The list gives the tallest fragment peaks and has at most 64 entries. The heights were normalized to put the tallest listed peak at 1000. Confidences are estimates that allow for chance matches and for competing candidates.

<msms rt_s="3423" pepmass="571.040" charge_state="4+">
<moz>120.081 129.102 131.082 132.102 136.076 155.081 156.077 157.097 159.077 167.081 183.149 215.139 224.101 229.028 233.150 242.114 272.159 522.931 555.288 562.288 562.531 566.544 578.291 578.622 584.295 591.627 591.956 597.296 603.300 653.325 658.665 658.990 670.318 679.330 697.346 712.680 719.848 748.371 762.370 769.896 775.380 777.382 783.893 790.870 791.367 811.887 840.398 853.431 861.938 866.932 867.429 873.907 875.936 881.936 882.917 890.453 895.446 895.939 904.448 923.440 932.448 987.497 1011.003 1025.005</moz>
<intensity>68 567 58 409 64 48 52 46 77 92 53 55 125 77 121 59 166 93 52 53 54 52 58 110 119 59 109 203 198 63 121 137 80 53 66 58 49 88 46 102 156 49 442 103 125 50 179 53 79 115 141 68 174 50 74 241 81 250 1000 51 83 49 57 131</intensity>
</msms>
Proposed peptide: KVAFRDC[Carbamidomethyl]EGRYLAPSGPSGTL [probable]
Mods: carbamidomethylation on C7
Elemental formula: C99H157N29O31S
Calculated monoisotopic mass: 2280.1321 Da
Cleavages seen: 8 of 20
Source protein: Fascin (FSCN1, Q16658)
Neutral mass: 2280.131 Da
Order not fixed by the main ion series: K1-R5, D6-L12, P17-G19
Identified fragments:
120.081 → imm F
131.082 → internal GT-CO
132.102 → y1
136.076 → imm Y
155.081 → internal GP
159.077 → internal GT
215.139 → y2-H2O
224.101 → internal PSG-H2O
233.150 → y2
242.114 → internal PSG
272.159 → y3-H2O
522.931 → b13 3+
555.288 → b14 3+
566.544 → precursor-H2O 4+
584.295 → b15 3+
603.300 → b16 3+
697.346 → y8-H2O
748.371 → b12 2+
775.380 → b13-NH3 2+
783.893 → b13 2+
840.398 → y16 2+
866.932 → b15-H2O 2+
867.429 → b15-NH3 2+
875.936 → b15 2+
895.446 → b16-H2O 2+
895.939 → b16-NH3 2+
904.448 → b16 2+
987.497 → b18-H2O 2+
1025.005 → b19 2+

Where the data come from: organism=Homo sapiens. Sample details: material: frontal cortex; clinical group: Alzheimer's disease. Protein digestion was performed with Lys-N. The peptide ions were fragmented by HCD; the mass spectrometer was Orbitrap Eclipse.